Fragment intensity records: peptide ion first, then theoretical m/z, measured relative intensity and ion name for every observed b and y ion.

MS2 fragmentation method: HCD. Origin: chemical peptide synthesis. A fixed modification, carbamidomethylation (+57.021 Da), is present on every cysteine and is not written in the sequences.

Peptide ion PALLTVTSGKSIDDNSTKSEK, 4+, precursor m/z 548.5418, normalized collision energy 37
    147.1128	31.6 = y1
    169.0972	100.0 = b2
    276.1554	5.2 = y2
    282.1812	46.7 = b3
    340.1847	3.0 = y6(2+)
    363.1874	39.3 = y3
    397.2061	9.6 = y7(2+)
    454.7196	5.1 = y8(2+)
    491.2824	14.4 = y4
    496.3130	4.5 = b5
    512.2331	9.8 = y9(2+)
    532.9286	5.3 = y15(3+)
    592.3301	21.9 = y5
    599.6339	5.7 = y17(3+)
    612.2911	12.8 = y11(2+)
    637.3286	4.8 = y18(3+)
    676.3386	9.9 = y12(2+)
    679.3621	14.6 = y6
    704.8494	19.0 = y13(2+)
    748.3654	22.2 = y14(2+)
    793.4050	14.7 = y7
    798.8892	61.0 = y15(2+)
    848.4234	25.8 = y16(2+)
    898.9473	32.2 = y17(2+)
    908.4319	15.6 = y8
    955.4893	4.8 = y18(2+)
    1023.4589	25.7 = y9
    1136.5430	9.9 = y10
    1223.5750	23.4 = y11
    1351.6699	3.4 = y12
    1495.7235	3.9 = y14

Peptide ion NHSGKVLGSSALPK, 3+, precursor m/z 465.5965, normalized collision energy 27
    147.1128	20.6 = y1
    244.1656	94.8 = y2
    252.1091	59.9 = b2
    262.6324	3.6 = b5(2+)
    301.6790	1.2 = y6(2+)
    312.1666	14.5 = b6(2+)
    339.1411	7.9 = b3
    357.2496	5.3 = y3
    368.7086	25.4 = b7(2+)
    386.7318	9.4 = y8(2+)
    396.1626	5.5 = b4
    397.2194	3.6 = b8(2+)
    428.2867	2.2 = y4
    436.2660	1.0 = y9(2+)
    484.2514	3.8 = b10(2+)
    500.3135	2.9 = y10(2+)
    515.3188	9.9 = y5
    519.7700	29.7 = b11(2+)
    524.2576	27.1 = b5
    528.8242	7.7 = y11(2+)
    572.3402	49.3 = y12(2+)
    576.3120	17.2 = b12(2+)
    602.3508	20.0 = y6
    623.3260	16.7 = b6
    640.8697	8.4 = y13(2+)
    659.3723	100.0 = y7
    736.4100	3.4 = b7
    772.4564	42.1 = y8
    793.4315	1.1 = b8
    871.5247	8.4 = y9
    1038.5327	3.6 = b11
    1151.6167	1.1 = b12

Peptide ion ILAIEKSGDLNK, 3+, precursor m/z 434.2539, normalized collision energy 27
    147.1128	7.1 = y1
    227.1754	20.7 = b2
    261.1557	6.1 = y2
    298.2125	4.6 = b3
    317.1638	0.2 = y6(2+)
    374.2398	9.2 = y3
    381.2112	4.6 = y7(2+)
    411.2966	0.2 = b4
    445.7325	9.8 = y8(2+)
    489.2667	1.1 = y4
    502.2746	21.0 = y9(2+)
    537.7931	100.0 = y10(2+)
    546.2882	4.8 = y5
    594.3351	39.7 = y11(2+)
    633.3203	15.4 = y6
    761.4152	8.6 = y7
    890.4578	12.1 = y8
    927.5146	0.6 = b9
    1003.5419	1.9 = y9
    1074.5790	0.4 = y10

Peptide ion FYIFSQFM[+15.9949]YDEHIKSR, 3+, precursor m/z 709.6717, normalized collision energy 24
    175.1190	2.1 = y1
    311.1390	54.8 = b2
    424.2231	16.6 = b3
    597.7822	3.9 = y9(2+)
    671.3165	10.0 = y10(2+)
    735.3457	7.7 = y11(2+)
    769.4315	3.0 = y6
    778.8618	48.6 = y12(2+)
    852.3959	100.0 = y13(2+)
    884.4584	2.1 = y7
    908.9380	85.4 = y14(2+)
    990.4697	8.7 = y15(2+)

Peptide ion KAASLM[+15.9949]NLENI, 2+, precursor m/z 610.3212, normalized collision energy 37
    132.1019	44.3 = y1
    200.1394	76.7 = b2
    246.1448	60.9 = y2
    271.1765	25.9 = b3
    309.6676	45.7 = b6(2+)
    358.2085	11.9 = b4
    366.6891	19.8 = b7(2+)
    423.2311	7.1 = b8(2+)
    471.2926	46.8 = b5
    487.7524	7.5 = b9(2+)
    618.3279	60.7 = b6
    732.3709	100.0 = b7
    845.4550	32.4 = b8
    974.4976	29.9 = b9

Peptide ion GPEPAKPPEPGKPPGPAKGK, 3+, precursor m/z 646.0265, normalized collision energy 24
    155.0815	22.7 = b2
    204.1343	13.9 = y2
    284.1241	57.8 = b3
    376.2267	84.2 = y8(2+)
    452.2322	8.1 = b9(2+)
    517.3113	57.9 = y11(2+)
    580.3090	8.6 = b6
    593.3168	32.1 = b12(2+)
    641.8431	20.2 = b13(2+)
    654.3933	12.7 = y7
    678.8853	45.2 = y14(2+)
    751.4461	91.5 = y8
    826.9778	100.0 = y17(2+)
    866.9727	14.6 = b18(2+)
    891.4991	6.9 = y18(2+)
    903.4570	51.4 = b9
    1185.6262	35.6 = b12

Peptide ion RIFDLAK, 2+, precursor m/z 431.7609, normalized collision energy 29
    147.1128	44.2 = y1
    218.1499	19.7 = y2
    266.6476	0.4 = b4(2+)
    270.1924	2.3 = b2
    323.1896	0.3 = b5(2+)
    331.2340	19.8 = y3
    417.2609	3.5 = b3
    446.2609	1.0 = y4
    532.2878	100.0 = b4
    593.3293	1.8 = y5
    645.3719	52.5 = b5
    706.4134	1.7 = y6
    716.4090	45.3 = b6

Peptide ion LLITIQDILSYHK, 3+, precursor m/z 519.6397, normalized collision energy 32
    147.1128	17.3 = y1
    227.1754	100.0 = b2
    284.1717	21.9 = y2
    324.1792	3.4 = y5(2+)
    340.2595	4.9 = b3
    380.7213	3.5 = y6(2+)
    441.3072	7.8 = b4
    447.2350	14.5 = y3
    502.2640	31.8 = y8(2+)
    534.2671	47.0 = y4
    554.3912	3.7 = b5
    558.8060	43.0 = y9(2+)
    609.3299	68.1 = y10(2+)
    647.3511	57.1 = y5
    665.8719	75.0 = y11(2+)
    722.4139	18.7 = y12(2+)
    760.4352	17.9 = y6
    797.4767	9.7 = b7
    875.4622	52.7 = y7
    1003.5208	56.7 = y8
    1116.6047	25.4 = y9
    1217.6525	15.4 = y10

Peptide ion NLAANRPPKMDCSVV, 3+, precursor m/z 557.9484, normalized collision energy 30
    118.0863	21.3 = y1
    217.1547	5.7 = y2
    228.1343	53.5 = b2
    299.1714	19.3 = b3
    370.2085	5.7 = b4
    464.2173	2.6 = y4
    604.8138	2.0 = b11(2+)
    640.3525	17.8 = b6
    651.8183	4.0 = y11(2+)
    687.3369	19.4 = y12(2+)
    722.8554	100.0 = y13(2+)
    728.3452	4.6 = b13(2+)
    737.4053	1.9 = b7
    779.3975	5.5 = y14(2+)
    1032.4852	5.5 = y9

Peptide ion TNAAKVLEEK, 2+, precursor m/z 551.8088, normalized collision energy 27
    147.1128	60.7 = y1
    216.0979	84.6 = b2
    276.1554	100.0 = y2
    287.1350	53.5 = b3
    358.1721	23.5 = b4
    405.1980	18.6 = y3
    444.2635	37.3 = y8(2+)
    486.2671	6.3 = b5
    501.2849	55.9 = y9(2+)
    518.2820	28.4 = y4
    585.3355	21.9 = b6
    617.3505	46.5 = y5
    745.4454	25.3 = y6
    816.4825	45.8 = y7
    827.4622	57.6 = b8
    887.5197	65.6 = y8
    956.5048	17.3 = b9

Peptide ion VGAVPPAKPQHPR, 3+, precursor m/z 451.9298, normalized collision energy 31
    157.0972	11.4 = b2
    175.1190	1.8 = y1
    228.1343	25.8 = b3
    272.1717	2.5 = y2
    317.6746	1.0 = y5(2+)
    327.2027	2.3 = b4
    381.7221	2.5 = y6(2+)
    409.2306	1.2 = y3
    417.2407	1.9 = y7(2+)
    465.7670	28.1 = y8(2+)
    514.2934	100.0 = y9(2+)
    537.2892	0.7 = y4
    563.8276	1.9 = y10(2+)
    599.3462	0.6 = y11(2+)
    627.8569	8.3 = y12(2+)
    634.3420	18.3 = y5
    762.4370	2.0 = y6
    833.4741	3.7 = y7
    930.5268	7.7 = y8
    1027.5796	2.3 = y9

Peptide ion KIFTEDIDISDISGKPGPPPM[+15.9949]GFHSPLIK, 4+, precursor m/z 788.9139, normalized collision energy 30
    147.1128	22.7 = y1
    187.1441	1.9 = y3(2+)
    242.1863	15.1 = b2
    260.1969	9.5 = y2
    347.7159	4.5 = y6(2+)
    349.1881	4.4 = y9(3+)
    389.2547	12.5 = b3
    449.7609	2.0 = y8(2+)
    470.3337	22.9 = y4
    481.7451	9.9 = b8(2+)
    490.3024	4.0 = b4
    497.5990	7.2 = y14(3+)
    538.2871	3.2 = b9(2+)
    540.2973	4.6 = y15(3+)
    557.3657	15.7 = y5
    559.3044	1.9 = y16(3+)
    571.8050	3.9 = y10(2+)
    581.8032	6.8 = b10(2+)
    588.3151	9.4 = y17(3+)
    619.3450	11.8 = b5
    620.3314	11.3 = y11(2+)
    626.0098	12.4 = y18(3+)
    639.3167	5.5 = b11(2+)
    664.3522	6.5 = y19(3+)
    668.8577	38.5 = y12(2+)
    693.3629	12.3 = y20(3+)
    694.4246	9.6 = y6
    697.3685	9.0 = y13(2+)
    731.0575	2.8 = y21(3+)
    734.3719	27.0 = b6
    739.3747	6.7 = b13(2+)
    745.8948	100.0 = y14(2+)
    752.3803	7.3 = b21(3+)
    769.3998	5.0 = y22(3+)
    771.3875	3.3 = b22(3+)
    809.9423	5.3 = y15(2+)
    838.4531	18.1 = y16(2+)
    845.4368	2.5 = y24(3+)
    847.4560	16.4 = b7
    866.0966	12.3 = b24(3+)
    880.4593	3.1 = b16(2+)
    881.9691	53.9 = y17(2+)
    898.5145	10.5 = y8
    908.9700	13.0 = b17(2+)
    938.5111	16.4 = y18(2+)
    957.4964	4.3 = b18(2+)
    962.4829	73.0 = b8
    965.1529	5.0 = b27(3+)
    971.1564	4.0 = y27(3+)
    996.0246	18.6 = y19(2+)
    1039.5406	38.5 = y20(2+)
    1045.5499	4.0 = y9
    1075.5670	16.2 = b9
    1096.0826	6.5 = y21(2+)
    1142.6027	10.6 = y10
    1153.5961	13.3 = y22(2+)
    1162.5990	4.4 = b10
    1239.6554	8.6 = y11
    1277.6260	33.3 = b11
    1382.6968	2.7 = y26(2+)
    1390.6836	9.2 = b26(2+)
    1390.7101	9.2 = b12
    1477.7421	3.4 = b13
    1490.7825	8.4 = y14
    1534.7635	4.0 = b14

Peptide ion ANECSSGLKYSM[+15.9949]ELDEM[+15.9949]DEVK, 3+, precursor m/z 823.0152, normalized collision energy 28
    147.1128	29.6 = y1
    186.0873	100.0 = b2
    246.1812	23.0 = y2
    315.1299	58.3 = b3
    375.2238	12.6 = y3
    475.1606	8.6 = b4
    490.2508	10.7 = y4
    637.2861	19.0 = y5
    766.3287	35.0 = y6
    824.8577	30.4 = y13(2+)
    881.3557	94.9 = y7
    909.9105	41.6 = y15(2+)
    953.4265	55.7 = y16(2+)
    994.4398	42.7 = y8
    996.9424	96.7 = y17(2+)
    1076.9578	75.7 = y18(2+)
    1110.4884	9.3 = b10
    1123.4823	32.1 = y9
    1141.4791	67.3 = y19(2+)
    1270.5177	14.1 = y10
    1357.5498	13.1 = y11
    1520.6132	19.4 = y12